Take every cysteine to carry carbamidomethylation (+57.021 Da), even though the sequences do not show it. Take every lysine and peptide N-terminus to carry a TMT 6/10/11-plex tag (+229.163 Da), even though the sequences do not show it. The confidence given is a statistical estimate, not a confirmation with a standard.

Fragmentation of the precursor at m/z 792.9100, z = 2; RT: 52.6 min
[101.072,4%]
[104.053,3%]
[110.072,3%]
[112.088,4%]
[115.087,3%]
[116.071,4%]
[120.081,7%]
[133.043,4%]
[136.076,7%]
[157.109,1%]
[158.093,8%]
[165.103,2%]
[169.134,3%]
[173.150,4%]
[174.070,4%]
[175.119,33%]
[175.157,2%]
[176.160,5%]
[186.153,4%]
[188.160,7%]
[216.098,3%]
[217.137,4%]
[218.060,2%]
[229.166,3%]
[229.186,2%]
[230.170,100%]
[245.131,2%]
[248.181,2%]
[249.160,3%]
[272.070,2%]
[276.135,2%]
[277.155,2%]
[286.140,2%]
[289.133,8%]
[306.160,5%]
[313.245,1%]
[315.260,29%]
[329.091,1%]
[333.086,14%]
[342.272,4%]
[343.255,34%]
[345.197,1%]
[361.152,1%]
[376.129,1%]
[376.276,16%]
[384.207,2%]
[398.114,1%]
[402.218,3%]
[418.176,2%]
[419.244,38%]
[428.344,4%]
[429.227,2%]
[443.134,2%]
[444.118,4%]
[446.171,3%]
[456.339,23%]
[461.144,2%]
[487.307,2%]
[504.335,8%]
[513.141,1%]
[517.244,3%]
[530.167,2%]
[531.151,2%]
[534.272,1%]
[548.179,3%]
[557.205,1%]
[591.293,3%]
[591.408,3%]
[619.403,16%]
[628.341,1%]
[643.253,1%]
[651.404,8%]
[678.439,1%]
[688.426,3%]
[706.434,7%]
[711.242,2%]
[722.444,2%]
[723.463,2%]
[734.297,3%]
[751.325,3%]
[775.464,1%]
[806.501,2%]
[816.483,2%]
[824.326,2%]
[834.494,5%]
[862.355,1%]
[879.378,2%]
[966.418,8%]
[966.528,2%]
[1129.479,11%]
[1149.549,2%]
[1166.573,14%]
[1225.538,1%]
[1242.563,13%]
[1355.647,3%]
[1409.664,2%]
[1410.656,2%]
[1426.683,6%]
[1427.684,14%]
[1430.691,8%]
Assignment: ILYSQCGDLMR (confident, 99%)
Precursor mass error: +3.3 ppm
Matched intensity: 72%
Protein match: Myosin light chain 6B (Myl6b, Q8CI43)
Protein's organism: Mus musculus
Neutral mass: 1583.805 Da
Residues whose order the peaks leave open: none
Peaks accounted for:
101.072: immonium Q
104.053: immonium M
112.088: immonium R-NH3
133.043: immonium C(cam)
136.076: immonium Y
157.109: y1-H2O
158.093: y1-NH3
175.119: y1
216.098: internal SQ
217.137: internal LM-CO
218.060: internal CG
230.170: cleaved tag
245.131: internal LM
249.160: internal LY-CO
277.155: internal LY
286.140: internal GDL
289.133: y2-NH3
306.160: y2
315.260: a1
333.086: internal CGD
343.255: b1
376.129: internal SQC
402.218: y3-NH3
419.244: y3
428.344: a2
446.171: internal CGDL
456.339: b2
461.144: internal QCGD
517.244: y4-NH3
534.272: y4
591.293: y5
591.408: a3
619.403: b3
678.439: a4
688.426: b4-H2O
706.434: b4
734.297: y6-NH3
751.325: y6
806.501: a5
816.483: b5-H2O
834.494: b5
862.355: y7-NH3
879.378: y7
966.418: y8
1129.479: y9
1149.549: b8-NH3
1166.573: b8
1225.538: y10-NH3
1242.563: y10

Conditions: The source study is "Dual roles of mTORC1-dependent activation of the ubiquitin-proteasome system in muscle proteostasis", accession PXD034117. This sample is of Mus musculus origin. Proteomics of mouse muscle with chronic mTORC1 stimulation through muscle-specific Tsc1 deletion, with or without PKB/Akt stimulation, compared with controls. The study tests how mTORC1 drives ubiquitin-proteasome system stimulation and muscle atrophy. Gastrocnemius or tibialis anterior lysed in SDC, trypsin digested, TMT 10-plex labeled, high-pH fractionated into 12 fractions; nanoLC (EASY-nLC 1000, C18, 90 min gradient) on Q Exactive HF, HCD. Proteins were cut into peptides with trypsin. Instrument: Q Exactive HF.